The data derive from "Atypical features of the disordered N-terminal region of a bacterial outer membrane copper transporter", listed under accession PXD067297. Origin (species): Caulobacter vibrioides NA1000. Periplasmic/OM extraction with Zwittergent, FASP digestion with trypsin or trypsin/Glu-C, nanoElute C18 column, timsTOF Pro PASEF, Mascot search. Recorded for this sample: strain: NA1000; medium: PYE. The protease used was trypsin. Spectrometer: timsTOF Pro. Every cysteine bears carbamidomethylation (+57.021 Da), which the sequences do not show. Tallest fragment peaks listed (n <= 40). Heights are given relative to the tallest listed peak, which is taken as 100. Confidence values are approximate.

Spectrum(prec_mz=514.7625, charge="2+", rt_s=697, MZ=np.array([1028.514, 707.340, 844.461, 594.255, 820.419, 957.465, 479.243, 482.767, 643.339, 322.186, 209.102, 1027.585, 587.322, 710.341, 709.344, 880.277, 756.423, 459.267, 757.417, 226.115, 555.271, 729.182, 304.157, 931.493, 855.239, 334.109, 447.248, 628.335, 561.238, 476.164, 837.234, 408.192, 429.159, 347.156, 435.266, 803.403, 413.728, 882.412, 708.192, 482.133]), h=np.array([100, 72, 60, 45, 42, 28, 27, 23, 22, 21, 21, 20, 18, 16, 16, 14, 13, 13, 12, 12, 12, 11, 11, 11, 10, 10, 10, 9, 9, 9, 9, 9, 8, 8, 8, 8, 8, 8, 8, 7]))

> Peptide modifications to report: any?
Yes. On the peptide: oxidation on M7.

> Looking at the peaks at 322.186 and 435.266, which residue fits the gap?
gap=113.080; residue=leucine or isoleucine (L/I); residue mass=113.084

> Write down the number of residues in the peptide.
A total of 9 residues.

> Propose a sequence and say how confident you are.
AHILGEM(+15.99)NK
Confidence: very strong, 99%

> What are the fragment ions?
1028.514 = precursor; 707.340 = y6; 594.255 = y5; 820.419 = y7; 957.465 = y8; 479.243 = y8 2+; 643.339 = y6-CH4SO; 322.186 = b3; 209.102 = b2; 756.423 = y7-CH4SO; 408.192 = y3; 435.266 = b4; 803.403 = y7-NH3; 882.412 = b8

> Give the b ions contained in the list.
b2, b3, b4 and b8.

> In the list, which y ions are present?
y3, y5, y6, y7 and y8.